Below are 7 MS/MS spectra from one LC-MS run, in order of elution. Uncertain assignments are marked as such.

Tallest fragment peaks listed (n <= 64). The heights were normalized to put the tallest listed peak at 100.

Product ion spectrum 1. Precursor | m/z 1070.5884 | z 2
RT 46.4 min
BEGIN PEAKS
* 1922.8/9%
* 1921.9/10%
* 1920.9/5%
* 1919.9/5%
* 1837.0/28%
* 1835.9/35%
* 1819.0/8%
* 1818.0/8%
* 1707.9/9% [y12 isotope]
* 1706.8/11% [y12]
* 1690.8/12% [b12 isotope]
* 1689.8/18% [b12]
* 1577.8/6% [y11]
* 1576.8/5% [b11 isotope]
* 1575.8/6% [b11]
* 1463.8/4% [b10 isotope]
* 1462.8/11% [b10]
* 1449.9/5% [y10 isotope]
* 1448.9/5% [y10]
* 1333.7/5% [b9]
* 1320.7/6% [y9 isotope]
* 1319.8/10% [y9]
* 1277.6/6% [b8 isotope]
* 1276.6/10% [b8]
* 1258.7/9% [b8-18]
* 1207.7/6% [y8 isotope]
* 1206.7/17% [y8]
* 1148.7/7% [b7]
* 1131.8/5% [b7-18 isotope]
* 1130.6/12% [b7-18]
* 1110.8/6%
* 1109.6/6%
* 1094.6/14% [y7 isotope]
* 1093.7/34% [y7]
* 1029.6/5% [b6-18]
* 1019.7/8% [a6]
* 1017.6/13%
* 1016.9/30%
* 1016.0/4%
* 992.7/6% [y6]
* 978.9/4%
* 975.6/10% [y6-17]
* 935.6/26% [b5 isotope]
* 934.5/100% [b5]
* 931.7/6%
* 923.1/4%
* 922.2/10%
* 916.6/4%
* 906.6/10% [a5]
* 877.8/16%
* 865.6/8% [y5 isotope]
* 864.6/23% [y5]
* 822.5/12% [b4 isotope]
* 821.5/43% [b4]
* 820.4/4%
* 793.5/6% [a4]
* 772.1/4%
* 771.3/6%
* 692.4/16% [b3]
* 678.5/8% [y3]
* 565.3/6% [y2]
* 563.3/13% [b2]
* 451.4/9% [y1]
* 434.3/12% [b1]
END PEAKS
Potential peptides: {"[+304.2054]-EEEELITQGELNK[+304.2054]": "good"}
Modifications: an iTRAQ 8-plex tag on the N-terminus and an iTRAQ 8-plex tag on K13
Chemical formula: C78[13C]14H154N22[15N]2O33
Matched intensity: 71%
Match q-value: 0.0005

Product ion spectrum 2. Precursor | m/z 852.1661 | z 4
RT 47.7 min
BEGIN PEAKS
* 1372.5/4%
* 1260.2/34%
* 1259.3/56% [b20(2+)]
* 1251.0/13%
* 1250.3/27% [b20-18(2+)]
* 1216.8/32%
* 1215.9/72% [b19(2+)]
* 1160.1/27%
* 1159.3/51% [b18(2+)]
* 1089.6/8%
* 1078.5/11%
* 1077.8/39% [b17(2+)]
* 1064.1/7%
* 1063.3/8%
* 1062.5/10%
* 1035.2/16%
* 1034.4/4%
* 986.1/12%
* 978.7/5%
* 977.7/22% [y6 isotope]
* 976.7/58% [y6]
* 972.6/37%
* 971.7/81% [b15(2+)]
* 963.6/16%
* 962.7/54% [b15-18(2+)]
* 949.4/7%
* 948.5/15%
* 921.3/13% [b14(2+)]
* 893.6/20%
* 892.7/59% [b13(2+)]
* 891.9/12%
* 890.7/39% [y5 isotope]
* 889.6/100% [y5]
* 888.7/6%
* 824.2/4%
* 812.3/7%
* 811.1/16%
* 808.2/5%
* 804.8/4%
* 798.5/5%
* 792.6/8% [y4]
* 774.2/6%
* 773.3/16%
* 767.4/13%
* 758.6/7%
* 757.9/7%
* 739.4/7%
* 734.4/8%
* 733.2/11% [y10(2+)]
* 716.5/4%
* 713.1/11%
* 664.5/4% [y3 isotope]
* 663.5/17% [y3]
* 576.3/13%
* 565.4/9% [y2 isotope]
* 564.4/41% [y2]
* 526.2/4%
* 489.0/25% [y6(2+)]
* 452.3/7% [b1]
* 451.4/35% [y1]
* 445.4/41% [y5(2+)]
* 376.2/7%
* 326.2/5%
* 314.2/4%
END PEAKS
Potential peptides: {"[+304.2054]-M[+15.9949]DETGM[+15.9949]VHC[+57.0215]DTAVGTPDYISPEVLK[+304.2054]": "firm"}
Modifications: an iTRAQ 8-plex tag on the N-terminus, oxidation on M1, oxidation on M6, carbamidomethylation on C9 and an iTRAQ 8-plex tag on K25
Chemical formula: C131[13C]14H233N35[15N]2O50S3
Matched intensity: 66%
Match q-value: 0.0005

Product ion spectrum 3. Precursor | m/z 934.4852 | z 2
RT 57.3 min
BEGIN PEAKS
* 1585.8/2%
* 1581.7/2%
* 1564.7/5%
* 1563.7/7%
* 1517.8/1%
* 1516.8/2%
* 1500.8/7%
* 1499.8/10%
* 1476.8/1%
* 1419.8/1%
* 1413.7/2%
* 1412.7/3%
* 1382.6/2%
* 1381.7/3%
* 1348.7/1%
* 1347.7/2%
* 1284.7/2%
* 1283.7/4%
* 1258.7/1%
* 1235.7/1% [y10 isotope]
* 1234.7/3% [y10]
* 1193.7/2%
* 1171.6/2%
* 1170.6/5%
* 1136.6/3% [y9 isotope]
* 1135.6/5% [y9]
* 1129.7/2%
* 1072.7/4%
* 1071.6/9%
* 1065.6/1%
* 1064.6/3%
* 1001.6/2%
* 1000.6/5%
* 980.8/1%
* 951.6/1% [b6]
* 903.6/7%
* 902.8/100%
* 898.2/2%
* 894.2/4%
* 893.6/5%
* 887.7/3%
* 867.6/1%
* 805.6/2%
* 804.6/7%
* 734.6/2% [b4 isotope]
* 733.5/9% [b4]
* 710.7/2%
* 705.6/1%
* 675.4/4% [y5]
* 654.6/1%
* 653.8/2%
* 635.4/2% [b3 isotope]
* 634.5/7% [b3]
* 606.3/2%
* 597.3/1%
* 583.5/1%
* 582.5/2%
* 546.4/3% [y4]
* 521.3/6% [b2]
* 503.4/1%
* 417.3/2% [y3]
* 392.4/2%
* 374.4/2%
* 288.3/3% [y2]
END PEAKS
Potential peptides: {"[+304.2054]-SELVAM[+15.9949]LEEEELR": "firm"}
Modifications: an iTRAQ 8-plex tag on the N-terminus and oxidation on M6
Chemical formula: C72[13C]7H134N19[15N]O29S
Matched intensity: 17%
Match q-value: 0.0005

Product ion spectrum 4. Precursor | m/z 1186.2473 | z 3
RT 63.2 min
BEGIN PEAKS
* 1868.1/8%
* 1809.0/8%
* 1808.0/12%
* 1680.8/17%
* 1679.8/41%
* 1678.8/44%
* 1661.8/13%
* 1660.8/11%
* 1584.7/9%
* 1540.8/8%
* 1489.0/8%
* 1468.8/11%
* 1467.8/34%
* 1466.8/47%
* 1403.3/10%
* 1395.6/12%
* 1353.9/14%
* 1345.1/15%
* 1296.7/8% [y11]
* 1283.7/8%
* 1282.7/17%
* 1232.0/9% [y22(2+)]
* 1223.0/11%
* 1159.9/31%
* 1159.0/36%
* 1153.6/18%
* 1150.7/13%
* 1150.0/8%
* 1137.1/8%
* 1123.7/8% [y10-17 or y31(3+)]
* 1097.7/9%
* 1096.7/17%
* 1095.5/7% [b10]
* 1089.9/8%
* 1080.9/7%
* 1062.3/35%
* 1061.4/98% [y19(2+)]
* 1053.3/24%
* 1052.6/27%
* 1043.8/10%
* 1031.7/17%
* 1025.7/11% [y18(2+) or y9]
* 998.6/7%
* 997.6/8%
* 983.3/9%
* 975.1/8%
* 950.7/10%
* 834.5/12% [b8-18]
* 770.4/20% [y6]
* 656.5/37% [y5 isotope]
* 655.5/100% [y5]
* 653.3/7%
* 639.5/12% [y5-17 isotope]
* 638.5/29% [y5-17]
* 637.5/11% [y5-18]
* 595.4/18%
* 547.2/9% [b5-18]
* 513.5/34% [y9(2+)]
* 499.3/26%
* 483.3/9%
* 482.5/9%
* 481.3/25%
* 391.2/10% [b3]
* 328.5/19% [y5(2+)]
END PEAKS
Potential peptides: {"[+42.0106]-M[+15.9949]NSSSSTVNEEPDALSVVNQLRDLAADPLNRR": "tentative"}

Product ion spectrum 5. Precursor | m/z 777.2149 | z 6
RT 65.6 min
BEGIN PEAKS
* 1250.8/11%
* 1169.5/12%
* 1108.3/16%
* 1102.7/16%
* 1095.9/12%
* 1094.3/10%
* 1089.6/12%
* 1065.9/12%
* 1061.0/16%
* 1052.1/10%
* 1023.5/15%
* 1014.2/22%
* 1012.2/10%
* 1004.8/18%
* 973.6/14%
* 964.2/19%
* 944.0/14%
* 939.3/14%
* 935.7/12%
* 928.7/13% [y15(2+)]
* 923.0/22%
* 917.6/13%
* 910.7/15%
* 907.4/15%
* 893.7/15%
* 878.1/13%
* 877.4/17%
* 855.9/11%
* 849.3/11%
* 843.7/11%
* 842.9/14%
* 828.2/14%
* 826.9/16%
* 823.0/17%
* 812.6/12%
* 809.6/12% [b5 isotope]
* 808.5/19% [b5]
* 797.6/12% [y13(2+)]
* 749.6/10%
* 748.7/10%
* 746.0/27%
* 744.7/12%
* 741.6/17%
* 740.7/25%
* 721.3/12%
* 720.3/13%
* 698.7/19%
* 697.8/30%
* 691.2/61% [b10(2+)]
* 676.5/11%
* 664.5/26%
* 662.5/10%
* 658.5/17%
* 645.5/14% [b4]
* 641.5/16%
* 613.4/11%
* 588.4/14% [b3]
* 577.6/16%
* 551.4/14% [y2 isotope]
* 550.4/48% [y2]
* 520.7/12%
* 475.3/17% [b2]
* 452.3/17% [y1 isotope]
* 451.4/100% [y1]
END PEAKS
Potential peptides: {"[+304.2054]-GILGYTEDQVVSC[+57.0215]DFNSNSHSSTFDAGAGIALNDNFVK[+304.2054]": "good"}
Modifications: an iTRAQ 8-plex tag on the N-terminus, carbamidomethylation on C13 and an iTRAQ 8-plex tag on K38
Chemical formula: C188[13C]14H309N53[15N]2O69S
Matched intensity: 31%
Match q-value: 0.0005

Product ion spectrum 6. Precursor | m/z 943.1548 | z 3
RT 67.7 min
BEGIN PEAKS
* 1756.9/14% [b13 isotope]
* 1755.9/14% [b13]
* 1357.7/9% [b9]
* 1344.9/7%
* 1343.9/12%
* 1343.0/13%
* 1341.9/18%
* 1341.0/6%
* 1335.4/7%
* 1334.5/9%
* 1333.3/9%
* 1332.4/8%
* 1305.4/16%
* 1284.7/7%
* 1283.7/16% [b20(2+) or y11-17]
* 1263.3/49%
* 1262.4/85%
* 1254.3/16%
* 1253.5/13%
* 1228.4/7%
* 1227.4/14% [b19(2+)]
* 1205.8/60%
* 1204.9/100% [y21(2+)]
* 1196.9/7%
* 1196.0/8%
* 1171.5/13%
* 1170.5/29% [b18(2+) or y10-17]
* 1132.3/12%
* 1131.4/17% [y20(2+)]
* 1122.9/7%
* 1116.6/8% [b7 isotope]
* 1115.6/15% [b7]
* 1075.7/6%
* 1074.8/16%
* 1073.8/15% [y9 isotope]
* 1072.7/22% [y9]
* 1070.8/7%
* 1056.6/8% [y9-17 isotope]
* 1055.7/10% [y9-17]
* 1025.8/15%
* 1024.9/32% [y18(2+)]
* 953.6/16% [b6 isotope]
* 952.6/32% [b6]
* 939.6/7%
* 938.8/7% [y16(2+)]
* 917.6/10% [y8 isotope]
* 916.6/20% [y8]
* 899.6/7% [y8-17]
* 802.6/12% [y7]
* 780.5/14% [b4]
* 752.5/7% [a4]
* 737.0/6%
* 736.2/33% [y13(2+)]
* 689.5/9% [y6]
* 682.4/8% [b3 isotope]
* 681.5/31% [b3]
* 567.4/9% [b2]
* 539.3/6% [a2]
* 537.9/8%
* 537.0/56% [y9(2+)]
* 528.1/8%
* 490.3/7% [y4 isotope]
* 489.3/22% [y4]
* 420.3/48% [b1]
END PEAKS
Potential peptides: {"[+304.2054]-DFNVGDYIEAVLDRNLAENISR": "firm"}
Modifications: an iTRAQ 8-plex tag on the N-terminus
Chemical formula: C116[13C]7H195N34[15N]O41
Matched intensity: 60%
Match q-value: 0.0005

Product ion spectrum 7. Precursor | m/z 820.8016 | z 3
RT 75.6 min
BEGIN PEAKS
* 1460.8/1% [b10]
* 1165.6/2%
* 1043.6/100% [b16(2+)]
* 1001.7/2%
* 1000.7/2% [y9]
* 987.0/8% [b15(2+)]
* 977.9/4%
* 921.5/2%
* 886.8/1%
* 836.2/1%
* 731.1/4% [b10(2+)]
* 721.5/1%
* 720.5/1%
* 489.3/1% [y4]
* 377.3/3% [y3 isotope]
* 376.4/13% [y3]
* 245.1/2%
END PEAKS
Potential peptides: {"[+304.2054]-RDTLLGEEELPLTSLLPFL": "good"}
Modifications: an iTRAQ 8-plex tag on the N-terminus
Chemical formula: C106[13C]7H186N25[15N]O34
Matched intensity: 90%
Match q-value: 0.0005

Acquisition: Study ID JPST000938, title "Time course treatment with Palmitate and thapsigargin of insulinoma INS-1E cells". The sample is from Rattus rattus. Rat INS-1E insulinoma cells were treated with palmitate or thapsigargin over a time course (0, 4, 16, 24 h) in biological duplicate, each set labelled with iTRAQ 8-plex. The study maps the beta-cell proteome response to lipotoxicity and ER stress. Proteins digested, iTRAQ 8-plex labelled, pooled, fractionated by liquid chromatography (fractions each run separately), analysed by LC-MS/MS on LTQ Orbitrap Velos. The sample: material: INS-1E insulinoma cells; strain: INS-1E. Protein cleavage by trypsin. How were the spectra acquired? On LTQ Orbitrap Velos, using CID. Fragment tolerance: 0.5 m/z.